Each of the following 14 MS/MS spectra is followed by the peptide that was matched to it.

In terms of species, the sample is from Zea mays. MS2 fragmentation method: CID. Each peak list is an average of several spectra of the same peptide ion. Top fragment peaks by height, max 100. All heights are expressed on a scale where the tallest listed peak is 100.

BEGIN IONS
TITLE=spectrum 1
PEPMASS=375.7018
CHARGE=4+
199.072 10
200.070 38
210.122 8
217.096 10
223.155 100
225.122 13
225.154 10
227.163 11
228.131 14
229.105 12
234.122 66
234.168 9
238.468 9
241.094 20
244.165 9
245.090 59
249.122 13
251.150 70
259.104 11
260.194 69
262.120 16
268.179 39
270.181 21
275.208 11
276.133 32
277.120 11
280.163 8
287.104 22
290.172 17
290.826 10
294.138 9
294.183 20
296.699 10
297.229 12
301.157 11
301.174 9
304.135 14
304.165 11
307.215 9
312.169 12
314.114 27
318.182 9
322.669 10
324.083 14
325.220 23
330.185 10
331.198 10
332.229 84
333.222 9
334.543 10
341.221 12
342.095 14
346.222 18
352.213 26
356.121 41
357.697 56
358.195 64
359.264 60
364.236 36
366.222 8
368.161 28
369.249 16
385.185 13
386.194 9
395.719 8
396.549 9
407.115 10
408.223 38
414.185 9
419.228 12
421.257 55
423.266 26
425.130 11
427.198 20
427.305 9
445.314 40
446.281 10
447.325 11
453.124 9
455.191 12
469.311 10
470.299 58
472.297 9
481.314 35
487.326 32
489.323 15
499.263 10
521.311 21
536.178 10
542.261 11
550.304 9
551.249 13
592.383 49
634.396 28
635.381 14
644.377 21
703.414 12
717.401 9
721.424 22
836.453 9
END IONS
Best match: HIIGENDEFIGKK
Reliability: 99%
Matched intensity: 22%; Bonds covered: 10 of 12
Ion assignments:
251.150,b2
275.208,y2
296.699,y5 2+
318.182,internal FIG
332.229,y3
346.222,b3-H2O
352.213,y6-H2O 2+
364.236,b3
421.257,b4
427.305,y4-H2O
445.314,y4
446.281,internal FIGK
550.304,b5
592.383,y5
703.414,y6-H2O
721.424,y6
836.453,y7

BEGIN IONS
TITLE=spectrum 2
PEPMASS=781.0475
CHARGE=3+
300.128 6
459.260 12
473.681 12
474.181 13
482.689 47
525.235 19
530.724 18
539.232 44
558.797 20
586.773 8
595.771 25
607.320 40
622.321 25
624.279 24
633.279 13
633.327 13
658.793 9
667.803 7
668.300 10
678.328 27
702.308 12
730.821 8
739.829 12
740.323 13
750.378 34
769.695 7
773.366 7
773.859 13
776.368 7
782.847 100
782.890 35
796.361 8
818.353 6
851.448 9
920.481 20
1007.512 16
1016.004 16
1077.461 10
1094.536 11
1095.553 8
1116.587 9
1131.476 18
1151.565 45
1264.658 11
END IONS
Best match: HTASHNSNDLLGSSGIQYGLNR
Reliability: 90%
Matched intensity: 56%; Bonds covered: 10 of 21
Ion assignments:
459.260,y4
473.681,b9-H2O 2+
474.181,b9-NH3 2+
482.689,b9 2+
530.724,b10-NH3 2+
539.232,b10 2+
586.773,b11-H2O 2+
595.771,b11 2+
622.321,y5
624.279,b12 2+
658.793,b13-H2O 2+
667.803,b13 2+
668.300,b13 2+ isotope
702.308,b14-H2O 2+
730.821,b15-H2O 2+
739.829,b15 2+
740.323,b15 2+ isotope
750.378,y6
796.361,b16 2+
920.481,y8
1007.512,y9
1077.461,b10
1094.536,y10
1095.553,y10 isotope
1151.565,y11
1264.658,y12

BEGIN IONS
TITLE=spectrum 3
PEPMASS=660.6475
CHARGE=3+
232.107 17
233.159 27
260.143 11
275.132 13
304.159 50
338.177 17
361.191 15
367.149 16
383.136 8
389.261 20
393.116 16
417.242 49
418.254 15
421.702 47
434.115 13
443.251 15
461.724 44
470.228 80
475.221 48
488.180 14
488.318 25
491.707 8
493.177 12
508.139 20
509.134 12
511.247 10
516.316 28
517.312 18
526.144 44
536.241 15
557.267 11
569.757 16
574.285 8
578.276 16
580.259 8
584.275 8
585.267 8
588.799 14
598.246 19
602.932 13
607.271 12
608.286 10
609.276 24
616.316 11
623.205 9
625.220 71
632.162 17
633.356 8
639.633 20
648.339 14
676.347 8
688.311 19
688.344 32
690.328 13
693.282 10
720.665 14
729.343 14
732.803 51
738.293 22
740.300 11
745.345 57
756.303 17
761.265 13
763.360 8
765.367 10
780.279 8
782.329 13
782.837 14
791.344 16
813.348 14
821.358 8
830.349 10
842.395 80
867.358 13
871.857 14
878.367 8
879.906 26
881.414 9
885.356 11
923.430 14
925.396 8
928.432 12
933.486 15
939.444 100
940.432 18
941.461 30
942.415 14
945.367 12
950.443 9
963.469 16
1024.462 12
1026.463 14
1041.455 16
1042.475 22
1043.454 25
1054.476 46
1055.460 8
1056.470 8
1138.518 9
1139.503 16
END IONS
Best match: GVFIVC(+57.02)SYDPPGNVN(+0.98)GQR
Reliability: 95%
Could also be: GVFIVC(+57.02)SYDPPGNVNGQ(+0.98)R, probability 5%
The doubt is over which residue is modified.
Matched intensity: 49%; Bonds covered: 12 of 17
Ion assignments for the leading candidate:
304.159,b3
367.149,internal DPPG
417.242,b4
421.702,y8 2+
461.724,y9-NH3 2+
470.228,y9 2+
475.221,y4
488.318,a5
516.316,b5
517.312,b5 isotope
526.144,internal C(+57.02)SYD
557.267,y5-NH3
574.285,y5
580.259,internal PPGNVN(+0.98)
609.276,y11 2+
648.339,a6
676.347,b6
688.344,y6
732.803,y13 2+
745.345,y7
763.360,b7
782.329,y14 2+
782.837,y14 2+ isotope
830.349,y15-NH3 2+
842.395,y8
939.444,y9
940.432,y9 isotope
1041.455,b9
1054.476,y10
1138.518,b10

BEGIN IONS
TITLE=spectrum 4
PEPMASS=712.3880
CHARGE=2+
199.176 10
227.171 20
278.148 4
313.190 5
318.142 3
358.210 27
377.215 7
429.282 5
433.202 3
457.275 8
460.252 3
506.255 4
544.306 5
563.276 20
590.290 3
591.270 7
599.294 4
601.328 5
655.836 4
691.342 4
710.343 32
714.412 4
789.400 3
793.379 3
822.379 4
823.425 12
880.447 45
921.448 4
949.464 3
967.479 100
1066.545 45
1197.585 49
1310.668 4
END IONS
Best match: IIMVSGLFGEVMK
Reliability: 99%
Matched intensity: 93%; Bonds covered: 11 of 12
Ion assignments:
199.176,a2
227.171,b2
278.148,y2
318.142,internal MVS
358.210,b3
377.215,y3
429.282,a4
433.202,internal FGEV
457.275,b4
506.255,y4
544.306,b5
563.276,y5
590.290,y11-H2O 2+
599.294,y11 2+
601.328,b6
655.836,y12 2+
710.343,y6
714.412,b7
823.425,y7
880.447,y8
949.464,y9-H2O
967.479,y9
1066.545,y10
1197.585,y11
1310.668,y12

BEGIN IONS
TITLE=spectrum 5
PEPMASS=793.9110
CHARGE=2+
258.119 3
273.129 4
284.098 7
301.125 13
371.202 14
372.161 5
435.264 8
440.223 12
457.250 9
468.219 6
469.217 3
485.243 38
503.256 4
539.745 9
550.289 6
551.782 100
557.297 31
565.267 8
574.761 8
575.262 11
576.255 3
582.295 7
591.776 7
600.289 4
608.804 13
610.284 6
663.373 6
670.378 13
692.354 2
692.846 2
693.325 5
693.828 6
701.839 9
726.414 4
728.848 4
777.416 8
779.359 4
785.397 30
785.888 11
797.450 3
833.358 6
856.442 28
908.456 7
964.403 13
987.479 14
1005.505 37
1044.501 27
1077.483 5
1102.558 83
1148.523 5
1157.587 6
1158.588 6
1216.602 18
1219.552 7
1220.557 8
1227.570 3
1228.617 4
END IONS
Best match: LAWNPPMNLDFLR
Reliability: 99%
Matched intensity: 59%; Bonds covered: 9 of 12
Ion assignments:
258.119,internal AW
273.129,internal WN-CO
301.125,internal WN
371.202,b3
372.161,internal AWN
435.264,y3
457.250,a4
468.219,b4-NH3
469.217,internal AWNP
485.243,b4
503.256,y8 2+
550.289,y4
551.782,y9 2+
565.267,b5-NH3
582.295,b5
600.289,y10-NH3 2+
608.804,y10 2+
663.373,y5
693.325,y11-NH3 2+
693.828,y11-NH3 2+ isotope
701.839,y11 2+
728.848,y12-NH3 2+
777.416,y6
908.456,y7
1005.505,y8
1102.558,y9
1216.602,y10

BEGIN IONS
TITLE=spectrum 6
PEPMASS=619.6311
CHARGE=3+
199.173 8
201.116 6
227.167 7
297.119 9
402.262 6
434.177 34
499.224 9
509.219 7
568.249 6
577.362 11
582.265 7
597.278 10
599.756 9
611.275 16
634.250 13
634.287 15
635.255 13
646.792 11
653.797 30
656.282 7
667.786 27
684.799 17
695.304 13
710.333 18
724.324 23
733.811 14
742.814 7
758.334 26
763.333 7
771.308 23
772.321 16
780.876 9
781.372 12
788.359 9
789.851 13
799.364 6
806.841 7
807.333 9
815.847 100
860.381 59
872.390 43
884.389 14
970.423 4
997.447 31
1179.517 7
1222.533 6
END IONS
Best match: ILDFFSHHPESLHMF
Reliability: 99%
Matched intensity: 60%; Bonds covered: 11 of 14; Source protein: Catalase isozyme 2 (CAT2, P12365)
Ion assignments:
199.173,a2
201.116,internal SL
227.167,b2
297.119,y2
434.177,y3
499.224,y8 2+
509.219,internal FSHH
611.275,y10 2+
634.287,y5
646.792,b11-H2O 2+
684.799,y11 2+
695.304,internal PESLHM
758.334,y12 2+
763.333,y6
780.876,b13 2+
781.372,b13 2+ isotope
806.841,y13-H2O 2+
807.333,y13-H2O 2+ isotope
815.847,y13 2+
860.381,y7
872.390,y14 2+
997.447,y8

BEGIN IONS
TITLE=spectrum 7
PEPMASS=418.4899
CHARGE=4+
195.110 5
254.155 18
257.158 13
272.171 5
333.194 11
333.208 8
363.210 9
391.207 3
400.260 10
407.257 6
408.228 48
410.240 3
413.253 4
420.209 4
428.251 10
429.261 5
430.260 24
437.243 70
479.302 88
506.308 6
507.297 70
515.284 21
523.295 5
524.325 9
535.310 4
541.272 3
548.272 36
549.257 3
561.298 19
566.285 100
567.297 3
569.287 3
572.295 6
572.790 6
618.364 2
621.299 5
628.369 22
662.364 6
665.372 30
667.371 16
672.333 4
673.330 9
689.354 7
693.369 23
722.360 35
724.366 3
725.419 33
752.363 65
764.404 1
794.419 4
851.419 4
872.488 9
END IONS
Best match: KHGVTLYFPIDKPR
Reliability: 90%
Matched intensity: 15%; Bonds covered: 7 of 13
Ion assignments:
254.155,y2-H2O
272.171,y2
363.210,y6 2+
391.207,b7-H2O 2+
400.260,y3
515.284,y4
523.295,b5
618.364,b6-H2O
628.369,y5
725.419,y6
872.488,y7

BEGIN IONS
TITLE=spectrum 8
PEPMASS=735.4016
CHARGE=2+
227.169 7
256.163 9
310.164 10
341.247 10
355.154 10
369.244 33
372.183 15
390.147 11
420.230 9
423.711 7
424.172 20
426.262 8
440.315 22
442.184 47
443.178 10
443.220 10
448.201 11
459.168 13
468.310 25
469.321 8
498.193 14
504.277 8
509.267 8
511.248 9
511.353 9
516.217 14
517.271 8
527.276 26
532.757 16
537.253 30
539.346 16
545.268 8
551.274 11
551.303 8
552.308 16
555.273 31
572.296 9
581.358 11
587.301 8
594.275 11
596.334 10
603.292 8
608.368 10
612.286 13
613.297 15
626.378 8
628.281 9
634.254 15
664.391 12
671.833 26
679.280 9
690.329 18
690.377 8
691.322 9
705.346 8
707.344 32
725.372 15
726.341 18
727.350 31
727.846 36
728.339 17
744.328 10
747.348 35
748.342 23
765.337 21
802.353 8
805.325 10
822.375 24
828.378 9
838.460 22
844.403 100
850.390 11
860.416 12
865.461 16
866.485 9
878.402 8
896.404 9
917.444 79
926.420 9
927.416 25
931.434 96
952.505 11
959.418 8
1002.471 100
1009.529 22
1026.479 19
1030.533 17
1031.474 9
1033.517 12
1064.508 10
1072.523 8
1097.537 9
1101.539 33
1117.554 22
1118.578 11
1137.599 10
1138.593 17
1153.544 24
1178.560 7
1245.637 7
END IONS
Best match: IAALVASPGN(+0.98)AELSR
Reliability: 99%
Matched intensity: 32%; Bonds covered: 7 of 14
Ion assignments:
256.163,b3
341.247,a4
369.244,b4
440.315,a5
468.310,b5
469.321,b5 isotope
511.353,a6
539.346,b6
551.274,y11 2+
608.368,b7-H2O
626.378,b7
690.329,y6
691.322,y6 isotope
747.348,y7
748.342,y7 isotope
844.403,y8
931.434,y9
1002.471,y10
1101.539,y11

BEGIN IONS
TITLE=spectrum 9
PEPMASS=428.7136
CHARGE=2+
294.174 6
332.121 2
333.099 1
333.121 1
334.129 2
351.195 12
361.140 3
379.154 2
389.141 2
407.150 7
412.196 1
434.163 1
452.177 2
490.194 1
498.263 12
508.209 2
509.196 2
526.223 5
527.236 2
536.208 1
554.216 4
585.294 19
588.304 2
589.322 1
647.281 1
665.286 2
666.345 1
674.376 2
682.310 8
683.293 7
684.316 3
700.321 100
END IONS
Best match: GVN(+0.98)SFGFK
Reliability: 99%
Matched intensity: 79%; Bonds covered: 5 of 7
Ion assignments:
294.174,y2
351.195,y3
407.150,internal N(+0.98)SFG
498.263,y4
585.294,y5
682.310,y6-H2O
683.293,y6-NH3
700.321,y6

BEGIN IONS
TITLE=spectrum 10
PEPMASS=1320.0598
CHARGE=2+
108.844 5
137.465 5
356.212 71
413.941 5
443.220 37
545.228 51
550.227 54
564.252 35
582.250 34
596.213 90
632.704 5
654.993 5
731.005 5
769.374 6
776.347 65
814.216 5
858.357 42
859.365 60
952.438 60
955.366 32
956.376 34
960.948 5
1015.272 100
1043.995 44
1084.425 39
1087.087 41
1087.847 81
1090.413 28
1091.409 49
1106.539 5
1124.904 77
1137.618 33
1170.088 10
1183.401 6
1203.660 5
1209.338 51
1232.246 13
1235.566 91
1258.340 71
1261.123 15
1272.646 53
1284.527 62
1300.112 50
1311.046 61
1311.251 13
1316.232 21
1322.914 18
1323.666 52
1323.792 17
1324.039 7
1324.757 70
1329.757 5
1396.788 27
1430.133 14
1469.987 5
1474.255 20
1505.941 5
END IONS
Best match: ISSYMFEDDPGLSLESGSC(+57.02)QDSSK
Reliability: 90%
Matched intensity: 21%; Bonds covered: 7 of 23
Ion assignments:
564.252,y5
582.250,b5
776.347,y15 2+
858.357,b7
955.366,y9
956.376,y9 isotope
1084.425,y10
1284.527,y12
1311.046,p-H2O 2+

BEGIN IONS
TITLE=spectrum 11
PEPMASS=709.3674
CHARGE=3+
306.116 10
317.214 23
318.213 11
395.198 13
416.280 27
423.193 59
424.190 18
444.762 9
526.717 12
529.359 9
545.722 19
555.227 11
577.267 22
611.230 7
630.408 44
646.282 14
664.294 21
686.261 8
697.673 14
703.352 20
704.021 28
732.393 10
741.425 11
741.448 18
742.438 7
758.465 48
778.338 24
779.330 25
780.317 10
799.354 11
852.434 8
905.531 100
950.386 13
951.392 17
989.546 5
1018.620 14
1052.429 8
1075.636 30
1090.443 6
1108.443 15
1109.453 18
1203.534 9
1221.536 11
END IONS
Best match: HADVPGSNN(+0.98)GTGLFQTIVGLK
Reliability: 90%
Could also be: HADVPGSN(+0.98)NGTGLFQTIVGLK, probability 10%
The doubt is over which residue is modified.
Matched intensity: 79%; Bonds covered: 13 of 20
Ion assignments for the leading candidate:
306.116,b3-H2O
317.214,y3
318.213,y3 isotope
395.198,a4
416.280,y4
423.193,b4
424.190,b4 isotope
444.762,y8-NH3 2+
529.359,y5
545.722,b12-H2O 2+
577.267,b6
630.408,y6
646.282,b7-H2O
664.294,b7
703.352,p-H2O 3+
741.448,y7-NH3
758.465,y7
778.338,b8
799.354,b16 2+
852.434,y17 2+
905.531,y8
950.386,b10
1018.620,y9
1075.636,y10
1090.443,b12-H2O
1108.443,b12
1109.453,b12 isotope
1203.534,b13-H2O
1221.536,b13

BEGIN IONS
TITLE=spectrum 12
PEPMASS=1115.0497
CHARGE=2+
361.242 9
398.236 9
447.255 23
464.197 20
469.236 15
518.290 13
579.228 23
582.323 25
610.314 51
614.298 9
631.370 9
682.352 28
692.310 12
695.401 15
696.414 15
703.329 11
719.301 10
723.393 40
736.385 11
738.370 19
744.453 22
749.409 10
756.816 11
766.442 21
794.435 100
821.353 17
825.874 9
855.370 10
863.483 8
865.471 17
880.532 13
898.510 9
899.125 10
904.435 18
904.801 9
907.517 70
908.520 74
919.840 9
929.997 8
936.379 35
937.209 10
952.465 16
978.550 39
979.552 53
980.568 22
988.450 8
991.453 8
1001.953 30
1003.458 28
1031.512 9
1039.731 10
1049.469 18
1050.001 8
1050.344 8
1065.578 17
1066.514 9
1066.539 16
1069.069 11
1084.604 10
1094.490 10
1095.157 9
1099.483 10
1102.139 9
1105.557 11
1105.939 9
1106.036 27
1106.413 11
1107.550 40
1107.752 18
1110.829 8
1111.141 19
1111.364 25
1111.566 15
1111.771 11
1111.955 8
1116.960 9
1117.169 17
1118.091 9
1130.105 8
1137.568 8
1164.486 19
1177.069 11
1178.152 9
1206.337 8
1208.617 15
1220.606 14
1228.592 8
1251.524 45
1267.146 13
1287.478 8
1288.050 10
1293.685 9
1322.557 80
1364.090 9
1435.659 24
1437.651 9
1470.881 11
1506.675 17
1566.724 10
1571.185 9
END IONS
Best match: ILYGYLAIASDLDELDSDSR
Reliability: 99%
Matched intensity: 47%; Bonds covered: 14 of 19
Ion assignments:
447.255,b4
464.197,y4
579.228,y5
582.323,a5
610.314,b5
692.310,y6
695.401,a6
723.393,b6
766.442,a7
794.435,b7
821.353,y7
907.517,b8
908.520,b8 isotope
936.379,y8
978.550,b9
1001.953,y18 2+
1049.469,y9
1065.578,b10
1106.036,p-H2O 2+
1164.486,y10
1251.524,y11
1293.685,b12
1322.557,y12
1435.659,y13
1506.675,y14

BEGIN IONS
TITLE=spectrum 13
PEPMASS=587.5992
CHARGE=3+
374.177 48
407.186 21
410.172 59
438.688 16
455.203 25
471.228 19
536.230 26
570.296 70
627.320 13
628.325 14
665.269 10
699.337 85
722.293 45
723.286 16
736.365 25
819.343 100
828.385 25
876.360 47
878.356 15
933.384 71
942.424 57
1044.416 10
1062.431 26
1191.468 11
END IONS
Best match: KNMPVEEGGPGEEMEK
Reliability: 99%
Matched intensity: 92%; Bonds covered: 11 of 15
Ion assignments:
374.177,b3
407.186,y3
410.172,y7 2+
438.688,y8 2+
455.203,internal PVEE
471.228,b4
536.230,y4
570.296,b5
665.269,y5
699.337,b6
722.293,y6
723.286,y6 isotope
819.343,y7
828.385,b7
876.360,y8
933.384,y9
942.424,b9
1044.416,y10-H2O
1062.431,y10
1191.468,y11

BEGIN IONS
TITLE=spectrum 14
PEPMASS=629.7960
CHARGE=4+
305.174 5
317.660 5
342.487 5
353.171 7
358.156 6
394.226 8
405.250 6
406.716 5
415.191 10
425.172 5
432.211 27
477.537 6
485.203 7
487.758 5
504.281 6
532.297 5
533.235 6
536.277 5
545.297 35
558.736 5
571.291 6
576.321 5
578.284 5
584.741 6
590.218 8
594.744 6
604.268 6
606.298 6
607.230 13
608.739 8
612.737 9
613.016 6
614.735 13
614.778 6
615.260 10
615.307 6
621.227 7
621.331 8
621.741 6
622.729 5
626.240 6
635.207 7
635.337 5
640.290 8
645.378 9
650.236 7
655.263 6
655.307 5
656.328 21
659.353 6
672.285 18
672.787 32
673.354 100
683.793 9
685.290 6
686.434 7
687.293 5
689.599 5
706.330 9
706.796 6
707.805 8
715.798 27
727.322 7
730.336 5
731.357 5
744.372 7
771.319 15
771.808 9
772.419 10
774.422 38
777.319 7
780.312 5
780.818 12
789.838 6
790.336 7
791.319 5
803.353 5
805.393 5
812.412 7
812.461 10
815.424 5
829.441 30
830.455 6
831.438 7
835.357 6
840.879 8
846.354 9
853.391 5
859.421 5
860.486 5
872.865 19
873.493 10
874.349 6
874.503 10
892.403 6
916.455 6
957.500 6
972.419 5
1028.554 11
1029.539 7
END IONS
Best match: GVGHAFHFDM(+15.99)LDSEQGVQLQER
Reliability: 99%
Matched intensity: 42%; Bonds covered: 11 of 21
Ion assignments:
406.716,y7-NH3 2+
415.191,y3-NH3
432.211,y3
477.537,b13 3+
545.297,y4
578.284,y10-H2O 2+
614.778,b11 2+
615.260,b17 3+
656.328,y5-NH3
672.285,b12 2+
673.354,y5
706.330,b7
706.796,b13-H2O 2+
715.798,b13 2+
771.319,b14-H2O 2+
771.808,b14-H2O 2+ isotope
772.419,y6
780.312,b14 2+
812.412,y7-NH3
829.441,y7
830.455,y7 isotope
835.357,b15-H2O 2+
853.391,b8
872.865,b16 2+
957.500,y8